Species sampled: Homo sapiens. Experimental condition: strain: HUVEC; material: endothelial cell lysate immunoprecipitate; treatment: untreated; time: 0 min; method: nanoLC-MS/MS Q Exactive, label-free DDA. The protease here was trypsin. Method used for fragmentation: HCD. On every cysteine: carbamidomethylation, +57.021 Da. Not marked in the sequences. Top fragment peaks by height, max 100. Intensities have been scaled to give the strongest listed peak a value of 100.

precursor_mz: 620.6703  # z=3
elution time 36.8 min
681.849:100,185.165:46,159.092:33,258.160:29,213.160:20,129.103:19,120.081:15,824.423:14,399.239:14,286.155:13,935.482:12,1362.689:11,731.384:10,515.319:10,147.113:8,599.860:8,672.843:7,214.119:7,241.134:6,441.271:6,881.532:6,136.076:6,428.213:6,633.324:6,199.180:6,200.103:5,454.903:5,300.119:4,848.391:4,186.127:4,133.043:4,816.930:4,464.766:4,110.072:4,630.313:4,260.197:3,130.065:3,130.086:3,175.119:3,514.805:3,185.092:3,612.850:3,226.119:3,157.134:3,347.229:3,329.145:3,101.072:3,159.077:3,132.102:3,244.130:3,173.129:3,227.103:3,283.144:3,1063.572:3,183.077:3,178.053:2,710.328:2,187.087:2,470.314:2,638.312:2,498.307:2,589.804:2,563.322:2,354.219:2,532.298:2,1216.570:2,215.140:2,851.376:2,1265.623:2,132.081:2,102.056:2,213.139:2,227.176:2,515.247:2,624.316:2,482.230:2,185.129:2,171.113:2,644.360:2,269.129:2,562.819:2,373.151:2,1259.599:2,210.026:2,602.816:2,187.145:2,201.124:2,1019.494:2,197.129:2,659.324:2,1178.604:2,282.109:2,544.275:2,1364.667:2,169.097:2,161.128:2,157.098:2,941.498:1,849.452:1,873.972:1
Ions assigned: {"imm(E)": 102.056, "imm(F)": 120.081, "y1-18": 129.103, "y1-17": 130.086, "y1": 147.113, "int. PS-28": 157.098, "int. AS": 159.077, "imm(W)": 159.092, "int. PA": 169.097, "int. PS": 185.092, "a2": 185.165, "int. VP": 197.129, "y4-17(2+)": 201.124, "b2": 213.160, "int. EP": 227.103, "int. DK": 244.130, "y5(2+)": 258.160, "y2": 260.197, "int. PSD-18": 282.109, "int. VW": 286.155, "int. PSD": 300.119, "y3": 347.229, "b3": 399.239, "int. PSDK": 428.213, "a4": 470.314, "b4": 498.307, "int. PSDKS": 515.247, "y5": 515.319, "y10(2+)": 532.298, "y11(2+)": 589.804, "y12-18(2+)": 624.316, "y12(2+)": 633.324, "y6": 644.360, "y13-18(2+)": 672.843, "y13(2+)": 681.849, "y14(2+)": 731.384, "y15(2+)": 824.423, "y9": 935.482, "y10": 1063.572, "y11": 1178.604, "y13": 1362.689}
Proposed peptide: LVWVPSDKSGFEPASLK (99%)
Modified residues: none; Calculated mass: 1858.9829 Da; Error: +3.3 ppm; Matched intensity: 71%; Backbone bonds with an ion: 12 of 16; Protein: Myosin-9 (MYH9, P35579); Protein positions: 31-47; Protein's organism: Homo sapiens